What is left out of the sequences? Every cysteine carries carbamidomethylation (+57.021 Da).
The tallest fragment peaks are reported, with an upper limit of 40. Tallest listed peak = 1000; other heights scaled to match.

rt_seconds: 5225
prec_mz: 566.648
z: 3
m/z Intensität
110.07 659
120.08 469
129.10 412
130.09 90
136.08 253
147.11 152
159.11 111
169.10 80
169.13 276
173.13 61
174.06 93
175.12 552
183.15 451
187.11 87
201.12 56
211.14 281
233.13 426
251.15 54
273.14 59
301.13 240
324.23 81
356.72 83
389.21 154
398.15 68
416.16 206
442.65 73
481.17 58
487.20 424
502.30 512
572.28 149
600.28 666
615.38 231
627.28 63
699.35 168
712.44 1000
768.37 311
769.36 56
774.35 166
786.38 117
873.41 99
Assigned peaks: {"175.12": "y1", "389.21": "y3", "502.30": "y4", "615.38": "y5", "712.44": "y6", "356.72": "y6^2", "301.13": "b2", "416.16": "b3", "487.20": "b4", "600.28": "b5", "699.35": "b6", "786.38": "b7", "398.15": "b3-H2O", "768.37": "b7-H2O", "273.14": "a2", "572.28": "a5", "159.11": "internal VS-CO", "169.10": "internal VS-H2O", "173.13": "internal VT-CO", "183.15": "internal PI-CO", "187.11": "internal VS", "201.12": "internal VT", "211.14": "internal PI", "324.23": "internal PII", "110.07": "immonium H", "136.08": "immonium Y"}
Likeliest peptide: HYDALVSVTPIIVDR (confident, 99%)
Mods: none
Formula: C77H124N20O23
Intensity explained: 74%
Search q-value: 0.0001
Protein: Glycosyltransferase, group 1 family protein (TPHV1_420003, A0A0B7GYK0)
Location: 143-157
Measured neutral mass: 1696.922 Da

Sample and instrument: Experimental condition: organism: Treponema sp. T19; material: cell pellet. The proteins underwent trypsin digestion. Instrument | Q Exactive.